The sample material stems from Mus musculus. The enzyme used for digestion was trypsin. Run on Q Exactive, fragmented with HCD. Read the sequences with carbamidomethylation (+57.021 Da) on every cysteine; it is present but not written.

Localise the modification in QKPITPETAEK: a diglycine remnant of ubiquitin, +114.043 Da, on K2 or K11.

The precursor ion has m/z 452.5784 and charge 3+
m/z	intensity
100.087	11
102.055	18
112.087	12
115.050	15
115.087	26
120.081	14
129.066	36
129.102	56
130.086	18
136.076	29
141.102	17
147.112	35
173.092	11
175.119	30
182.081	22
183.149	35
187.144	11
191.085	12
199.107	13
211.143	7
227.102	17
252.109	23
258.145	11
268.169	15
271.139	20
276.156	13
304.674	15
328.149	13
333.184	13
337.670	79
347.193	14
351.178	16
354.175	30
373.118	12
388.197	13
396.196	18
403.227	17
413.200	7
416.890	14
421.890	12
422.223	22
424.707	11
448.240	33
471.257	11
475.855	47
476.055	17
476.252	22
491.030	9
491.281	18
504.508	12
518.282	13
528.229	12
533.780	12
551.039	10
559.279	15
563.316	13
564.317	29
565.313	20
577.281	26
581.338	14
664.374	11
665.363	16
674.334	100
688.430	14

There is a fit between y1 at 147.112, y6++ at 337.670 and y6 at 674.334 and K2, and none between y1 at 147.112, y6++ at 337.670 and y6 at 674.334 and K11. The peptide is QK[GG]PITPETAEK; the site is K2.

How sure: 0.99
Explained peaks: {"y1": 147.112, "y2": 276.156, "y3": 347.193, "y4": 448.240, "y5": 577.281, "y6": 674.334, "y6++": 337.670, "y7++": 388.197, "b4": 581.338, "y1-H2O": 129.102, "y1-NH3": 130.086, "y2-H2O": 258.145, "b2-NH3": 354.175, "b4-NH3": 564.317, "b5-H2O": 664.374, "b5-NH3": 665.363, "b5-NH3++": 333.184, "internal TPE": 328.149, "internal PETAE": 528.229, "imm(E)": 102.055}